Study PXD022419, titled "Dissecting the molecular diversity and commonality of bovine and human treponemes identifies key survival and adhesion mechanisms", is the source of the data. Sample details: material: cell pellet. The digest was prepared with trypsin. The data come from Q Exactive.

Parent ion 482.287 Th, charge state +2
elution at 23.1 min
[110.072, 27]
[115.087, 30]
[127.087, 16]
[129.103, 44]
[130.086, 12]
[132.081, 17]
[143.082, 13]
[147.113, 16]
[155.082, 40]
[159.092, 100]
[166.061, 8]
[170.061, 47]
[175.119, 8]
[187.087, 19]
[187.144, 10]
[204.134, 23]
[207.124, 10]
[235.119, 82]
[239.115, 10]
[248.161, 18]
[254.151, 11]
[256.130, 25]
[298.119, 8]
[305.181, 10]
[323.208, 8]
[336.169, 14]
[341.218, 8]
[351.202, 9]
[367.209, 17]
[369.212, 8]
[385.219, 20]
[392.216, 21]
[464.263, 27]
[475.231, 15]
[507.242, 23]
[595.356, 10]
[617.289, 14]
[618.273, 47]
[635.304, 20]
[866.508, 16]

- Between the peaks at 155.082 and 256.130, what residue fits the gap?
  That is a gap of 101.048, so it matches threonine (T) (residue mass 101.048).

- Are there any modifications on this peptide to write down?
  The answer is no.

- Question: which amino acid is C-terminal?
  It is lysine (K).

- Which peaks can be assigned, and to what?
  110.072	H immonium
127.087	a2
129.103	y1-H2O
130.086	y1-NH3
147.113	y1
155.082	b2
248.161	y2
256.130	b3
336.169	int. PHT
341.218	a4
351.202	b4-H2O
367.209	y3-H2O
369.212	b4
385.219	y3
464.263	y4-H2O
595.356	y5
866.508	y8

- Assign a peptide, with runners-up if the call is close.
  PGTILPHTK - 99%